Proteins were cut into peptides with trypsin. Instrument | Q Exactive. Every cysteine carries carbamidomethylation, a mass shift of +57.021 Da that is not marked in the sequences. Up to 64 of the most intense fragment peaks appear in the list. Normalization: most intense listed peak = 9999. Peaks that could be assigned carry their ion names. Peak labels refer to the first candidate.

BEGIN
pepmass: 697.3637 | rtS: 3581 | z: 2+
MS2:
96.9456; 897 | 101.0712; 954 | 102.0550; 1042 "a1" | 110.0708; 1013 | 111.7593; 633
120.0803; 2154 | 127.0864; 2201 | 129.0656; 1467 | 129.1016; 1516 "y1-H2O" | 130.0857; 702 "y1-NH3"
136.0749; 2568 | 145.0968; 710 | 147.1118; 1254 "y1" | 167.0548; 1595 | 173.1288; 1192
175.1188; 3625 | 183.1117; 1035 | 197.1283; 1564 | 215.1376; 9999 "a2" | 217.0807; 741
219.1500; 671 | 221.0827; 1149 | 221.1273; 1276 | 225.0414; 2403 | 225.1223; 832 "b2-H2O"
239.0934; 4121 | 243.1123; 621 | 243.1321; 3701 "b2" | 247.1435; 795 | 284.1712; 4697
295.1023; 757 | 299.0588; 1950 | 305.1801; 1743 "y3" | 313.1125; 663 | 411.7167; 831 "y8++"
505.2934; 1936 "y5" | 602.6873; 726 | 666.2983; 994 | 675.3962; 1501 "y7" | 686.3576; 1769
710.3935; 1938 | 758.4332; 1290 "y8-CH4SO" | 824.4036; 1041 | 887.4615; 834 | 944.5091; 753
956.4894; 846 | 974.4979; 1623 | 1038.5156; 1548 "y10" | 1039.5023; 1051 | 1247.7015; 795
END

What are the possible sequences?
EILSEM(+15.99)GLSLGTK
Posterior probability: 99%

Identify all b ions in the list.
b2.